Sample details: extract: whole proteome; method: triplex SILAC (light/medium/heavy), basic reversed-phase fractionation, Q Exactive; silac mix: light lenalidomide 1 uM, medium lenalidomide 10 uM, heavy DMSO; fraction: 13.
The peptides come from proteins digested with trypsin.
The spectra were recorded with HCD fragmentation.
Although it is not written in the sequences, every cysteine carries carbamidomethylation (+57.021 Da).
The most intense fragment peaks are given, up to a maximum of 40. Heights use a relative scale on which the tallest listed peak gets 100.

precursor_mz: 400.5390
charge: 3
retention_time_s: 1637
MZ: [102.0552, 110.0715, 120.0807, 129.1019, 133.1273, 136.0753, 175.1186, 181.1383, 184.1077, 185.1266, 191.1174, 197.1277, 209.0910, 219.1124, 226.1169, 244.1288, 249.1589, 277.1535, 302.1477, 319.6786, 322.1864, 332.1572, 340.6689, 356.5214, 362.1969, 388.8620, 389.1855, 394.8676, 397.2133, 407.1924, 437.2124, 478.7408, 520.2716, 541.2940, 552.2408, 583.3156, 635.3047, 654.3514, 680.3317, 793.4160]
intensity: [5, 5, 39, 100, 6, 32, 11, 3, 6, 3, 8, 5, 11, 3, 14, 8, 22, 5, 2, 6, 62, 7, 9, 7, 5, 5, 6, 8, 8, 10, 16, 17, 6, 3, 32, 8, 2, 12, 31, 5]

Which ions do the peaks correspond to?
{"175.12": "y1", "322.19": "y2", "437.21": "y3", "219.11": "y3²⁺", "552.24": "y4", "680.33": "y5", "340.67": "y5²⁺", "793.42": "y6", "397.21": "y6²⁺", "478.74": "y7²⁺", "362.20": "y8³⁺", "244.13": "b2", "407.19": "b3", "520.27": "b4", "332.16": "y5-NH3²⁺", "226.12": "b2-H2O", "389.19": "b3-H2O", "394.87": "precursor-NH3³⁺", "249.16": "internal YI-CO", "277.15": "internal YI", "120.08": "Imm-F", "136.08": "Imm-Y"}

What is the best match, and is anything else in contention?
  DKYIKDDFR, 0.99